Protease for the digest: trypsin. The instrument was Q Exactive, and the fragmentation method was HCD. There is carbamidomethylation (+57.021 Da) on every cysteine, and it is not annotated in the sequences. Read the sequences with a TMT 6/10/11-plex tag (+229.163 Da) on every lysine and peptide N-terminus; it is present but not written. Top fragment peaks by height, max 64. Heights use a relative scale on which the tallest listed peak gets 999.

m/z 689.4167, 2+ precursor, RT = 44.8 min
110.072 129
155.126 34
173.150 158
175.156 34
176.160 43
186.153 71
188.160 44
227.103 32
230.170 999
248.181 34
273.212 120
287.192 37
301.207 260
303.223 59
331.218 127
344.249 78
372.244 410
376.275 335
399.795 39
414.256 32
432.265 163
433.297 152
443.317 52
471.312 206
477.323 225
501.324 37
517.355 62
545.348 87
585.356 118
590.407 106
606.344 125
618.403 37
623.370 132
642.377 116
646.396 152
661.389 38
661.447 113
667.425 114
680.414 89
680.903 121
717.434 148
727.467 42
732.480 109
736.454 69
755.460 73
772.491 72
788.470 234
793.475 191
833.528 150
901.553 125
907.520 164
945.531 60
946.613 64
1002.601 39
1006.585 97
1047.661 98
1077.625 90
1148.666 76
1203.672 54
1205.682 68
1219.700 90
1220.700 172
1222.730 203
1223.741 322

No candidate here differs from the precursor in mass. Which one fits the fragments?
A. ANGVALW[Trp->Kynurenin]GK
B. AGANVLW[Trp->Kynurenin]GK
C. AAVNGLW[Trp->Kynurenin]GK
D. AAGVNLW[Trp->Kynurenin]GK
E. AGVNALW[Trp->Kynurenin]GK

AAVNGLW[Trp->Kynurenin]GK (C). Compare the matched b and y ions: 9 for A, 9 for B, 15 for C, 11 for D and 9 for E.

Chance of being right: 0.90
Interpreted peaks: intact tag 230.17 | a1+ 273.21 | b1+ 301.21 | a2+ 344.25 | b2+ 372.24 | y1+ 376.28 | y2+ 433.30 | a3+ 443.32 | b3+ 471.31 | b4+ 585.36 | y3-NH3+ 606.34 | y3+ 623.37 | b5+ 642.38 | precursor-H2O++ 680.41 | precursor-NH3++ 680.90 | a6+ 727.47 | y4+ 736.45 | b6+ 755.46 | y5+ 793.48 | y6+ 907.52 | b7+ 945.53 | y7+ 1006.59 | y8+ 1077.63